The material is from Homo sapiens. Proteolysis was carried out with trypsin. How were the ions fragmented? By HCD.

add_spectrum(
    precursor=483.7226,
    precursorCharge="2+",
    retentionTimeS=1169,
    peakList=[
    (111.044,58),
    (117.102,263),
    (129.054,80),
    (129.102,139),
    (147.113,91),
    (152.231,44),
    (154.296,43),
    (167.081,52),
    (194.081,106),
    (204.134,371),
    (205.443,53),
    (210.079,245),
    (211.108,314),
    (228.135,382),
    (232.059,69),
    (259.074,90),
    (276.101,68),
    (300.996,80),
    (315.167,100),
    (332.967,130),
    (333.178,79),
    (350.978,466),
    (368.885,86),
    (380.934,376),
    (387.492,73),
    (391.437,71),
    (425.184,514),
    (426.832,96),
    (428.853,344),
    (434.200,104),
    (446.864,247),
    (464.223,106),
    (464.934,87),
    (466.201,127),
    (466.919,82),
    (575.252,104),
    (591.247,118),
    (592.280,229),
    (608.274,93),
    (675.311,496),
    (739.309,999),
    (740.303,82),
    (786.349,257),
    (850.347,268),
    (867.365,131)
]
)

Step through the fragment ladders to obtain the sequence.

Precursor: m/z 483.7226; charge: 2+; neutral mass: 965.431 Da.

y ladder from the C-terminus, baseline water + proton = 19.018:
y1 147.113: +128.095 = K
y2 204.134: +57.021 = G
y3 333.178: +129.044 = E
y4 464.223: +131.045 = M
y5 592.280: +128.057 = Q
y6 739.309: +147.029 = M(+15.99)
y7 867.365: +128.056 = Q
Beyond the last y ion, up to the whole peptide (MH+): 99.07 = V

Result: VQM(ox)QMEGK, 965.431 Da (calculated).

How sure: 85%
Could also be: VQMQM(ox)EGK 10%
Peaks accounted for, assuming the first:
739.31 y6
425.18 y7-18^2
675.31 y6-64
228.14 b2
204.13 y2
211.11 b2-17
850.35 y7-17
592.28 y5
129.10 y1-18
867.37 y7
464.22 y4
575.25 y5-17
315.17 y3-18
147.11 y1
333.18 y3
276.10 internal QM(ox)